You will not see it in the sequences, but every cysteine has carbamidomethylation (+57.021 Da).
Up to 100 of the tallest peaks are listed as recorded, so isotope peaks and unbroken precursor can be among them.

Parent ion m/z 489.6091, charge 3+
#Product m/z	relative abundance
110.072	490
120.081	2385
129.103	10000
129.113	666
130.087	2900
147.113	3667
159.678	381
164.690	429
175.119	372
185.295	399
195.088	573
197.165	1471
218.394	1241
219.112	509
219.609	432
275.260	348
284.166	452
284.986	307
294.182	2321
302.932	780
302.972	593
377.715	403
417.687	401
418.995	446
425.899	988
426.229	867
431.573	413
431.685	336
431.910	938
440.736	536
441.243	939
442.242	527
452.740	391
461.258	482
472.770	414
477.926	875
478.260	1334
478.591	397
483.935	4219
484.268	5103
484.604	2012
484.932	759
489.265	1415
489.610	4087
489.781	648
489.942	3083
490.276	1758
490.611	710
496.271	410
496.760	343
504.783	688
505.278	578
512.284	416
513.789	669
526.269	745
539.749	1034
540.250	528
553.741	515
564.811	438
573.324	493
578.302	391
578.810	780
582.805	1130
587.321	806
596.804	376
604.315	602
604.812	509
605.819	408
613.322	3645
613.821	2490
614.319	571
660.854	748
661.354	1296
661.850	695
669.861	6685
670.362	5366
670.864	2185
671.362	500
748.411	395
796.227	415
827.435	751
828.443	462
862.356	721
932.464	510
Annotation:
120.081	F immonium
129.103	y1-H2O
129.113	R immonium
130.087	y1-NH3
147.113	y1
219.112	internal AF
284.166	b5-NH3(2+)
294.182	y2
377.715	y7(2+)
441.243	y3
442.242	y3 13C
478.260	b9(2+)
483.935	prec-NH3(3+)
484.268	prec-NH3(3+) 13C
484.604	prec-NH3(3+) 13C2
489.610	prec(3+)
489.942	prec(3+) 13C
490.276	prec(3+) 13C2
490.611	prec(3+) 13C3
504.783	b10-H2O(2+)
505.278	b10-NH3(2+)
512.284	y4
513.789	b10(2+)
578.810	b11-NH3(2+)
587.321	b11(2+)
604.315	y11-H2O(2+)
604.812	y11-H2O(2+) 13C
613.322	y11(2+)
613.821	y11(2+) 13C
614.319	y11(2+) 13C2
660.854	b12(2+)
661.354	y12-NH3(2+)
661.850	y12-NH3(2+) 13C
669.861	y12(2+)
670.362	y12(2+) 13C
670.864	y12(2+) 13C2
671.362	y12(2+) 13C3
827.435	b8
828.443	b8 13C
Rank 1: KIARDEGGKAFFK [99%]
Mods: none; Elemental formula: C67H107N19O18; Calculated monoisotopic mass: 1465.8041 Da; Cleavages seen: 8 of 12; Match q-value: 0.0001; From protein: ADP/ATP translocase 2 (SLC25A5, P05141); Location: 260-272; Species: Homo sapiens; Measured neutral mass: 1465.805 Da

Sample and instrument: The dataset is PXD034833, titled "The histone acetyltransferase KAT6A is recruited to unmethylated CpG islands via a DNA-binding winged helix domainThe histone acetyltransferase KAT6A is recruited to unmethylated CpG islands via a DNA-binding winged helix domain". The sample was taken from Homo sapiens. Affinity purification–mass spectrometry to identify interaction partners of the histone acetyltransferase KAT6A. FLAG-HA-tagged wild-type KAT6A, a winged helix WH1 KQ-AA DNA-binding mutant and a FLAG-HA-GFP control were stably expressed in HEK293 cells and immunoprecipitated, in biological triplicates. Sample details: strain: HEK293; material: cells; extract: FLAG immunoprecipitation. Proteins were cut into peptides with trypsin. MS/MS on Q Exactive HF, fragmentation by HCD.